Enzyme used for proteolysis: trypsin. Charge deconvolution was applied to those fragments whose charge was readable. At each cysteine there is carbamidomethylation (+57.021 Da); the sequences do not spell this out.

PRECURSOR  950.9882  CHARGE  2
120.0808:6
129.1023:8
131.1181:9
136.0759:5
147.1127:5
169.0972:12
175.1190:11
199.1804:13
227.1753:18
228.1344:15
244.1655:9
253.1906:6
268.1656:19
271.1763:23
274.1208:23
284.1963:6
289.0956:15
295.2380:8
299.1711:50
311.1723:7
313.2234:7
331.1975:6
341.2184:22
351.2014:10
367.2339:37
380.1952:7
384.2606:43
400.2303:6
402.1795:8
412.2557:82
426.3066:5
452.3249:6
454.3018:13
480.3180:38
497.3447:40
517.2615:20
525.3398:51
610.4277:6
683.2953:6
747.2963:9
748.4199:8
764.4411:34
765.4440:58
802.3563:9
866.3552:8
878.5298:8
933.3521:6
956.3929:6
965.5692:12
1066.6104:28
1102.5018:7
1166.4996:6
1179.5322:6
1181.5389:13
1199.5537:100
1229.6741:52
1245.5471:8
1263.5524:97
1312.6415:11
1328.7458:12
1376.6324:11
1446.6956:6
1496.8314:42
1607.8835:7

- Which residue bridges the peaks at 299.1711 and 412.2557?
  Taking the difference yields 113.0846, in agreement with leucine or isoleucine (L/I), residue mass 113.0841.

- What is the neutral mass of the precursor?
  1899.962 Da, from (m/z − 1.00728) × 2.

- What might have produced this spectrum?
  IAGGLLLPGGSVSM[Oxidation]DGESPK, firm

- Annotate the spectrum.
    129.1023 y1-H2O
  147.1127 y1
  228.1344 internal GGL
  244.1655 y2
  268.1656 internal LPG
  271.1763 a4
  284.1963 internal GLL
  299.1711 b4
  331.1975 y3
  341.2184 internal GGLL
  384.2606 a5
  412.2557 b5
  497.3447 a6
  517.2615 y5
  525.3398 b6
  802.3563 y8-CH4SO
  866.3552 y8
  1102.5018 y12-CH4SO
  1166.4996 y12
  1199.5537 y13-CH4SO
  1245.5471 y13-H2O
  1263.5524 y13
  1312.6415 y14-CH4SO
  1376.6324 y14

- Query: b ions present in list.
  b4, b5 and b6.

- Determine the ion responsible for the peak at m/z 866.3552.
  m/z 866.3552 is labelled y8, which refers to the last 8 residues (SMDGESPK), charge 1+.

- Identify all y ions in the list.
  y1, y2, y3, y5, y8, y12, y13 and y14.

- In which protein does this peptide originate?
  Protein krasavietz (LOC118277949, A0A9R0EQT0, Spodoptera frugiperda), residues 74 to 93; number of other genes with the same peptide: 2.